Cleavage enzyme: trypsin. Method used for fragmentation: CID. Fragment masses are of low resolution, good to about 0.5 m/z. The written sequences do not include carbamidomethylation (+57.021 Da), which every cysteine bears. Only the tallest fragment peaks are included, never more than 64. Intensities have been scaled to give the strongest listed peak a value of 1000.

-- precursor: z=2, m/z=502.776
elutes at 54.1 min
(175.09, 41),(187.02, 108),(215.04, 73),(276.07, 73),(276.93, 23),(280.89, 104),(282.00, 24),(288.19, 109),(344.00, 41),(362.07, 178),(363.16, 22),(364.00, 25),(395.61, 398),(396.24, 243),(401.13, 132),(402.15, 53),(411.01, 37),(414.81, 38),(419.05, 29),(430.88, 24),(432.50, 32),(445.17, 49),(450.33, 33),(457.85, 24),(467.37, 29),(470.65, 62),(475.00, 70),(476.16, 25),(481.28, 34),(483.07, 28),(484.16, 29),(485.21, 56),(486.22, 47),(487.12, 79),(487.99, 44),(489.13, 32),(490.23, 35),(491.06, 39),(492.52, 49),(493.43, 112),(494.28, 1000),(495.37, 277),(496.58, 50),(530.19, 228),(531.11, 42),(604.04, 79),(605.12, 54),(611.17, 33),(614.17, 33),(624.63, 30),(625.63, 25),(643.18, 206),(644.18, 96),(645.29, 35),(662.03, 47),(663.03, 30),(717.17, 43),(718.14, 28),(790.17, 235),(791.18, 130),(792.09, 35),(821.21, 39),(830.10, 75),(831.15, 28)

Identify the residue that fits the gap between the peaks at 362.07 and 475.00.
The difference is 112.93, which corresponds to leucine or isoleucine (L/I), residue mass 113.08.

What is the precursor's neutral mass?
1003.537 Da, i.e. (m/z − 1.00728) × 2.

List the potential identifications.
#1 DVM[Oxidation]IELLR - confident, 99%

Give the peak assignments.
y1+ (175.09); a2+ (187.02); b2+ (215.04); y2+ (288.19); b3-H2O+ (344.00); b3+ (362.07); b3+ M+1 (363.16); y6++ (395.61); y3+ (401.13); b4+ (475.00); b4+ M+1 (476.16); prec-H2O++ (493.43); y4+ (530.19); y4+ M+1 (531.11); b5+ (604.04); y5+ (643.18); y5+ M+1 (644.18); b6+ (717.17); y6+ (790.17); y6+ M+1 (791.18)

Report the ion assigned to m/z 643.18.
The peak at m/z 643.18 comes from y5+, that is, the last 5 residues (IELLR), charge 1+.

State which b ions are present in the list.
b2, b3, b4, b5 and b6.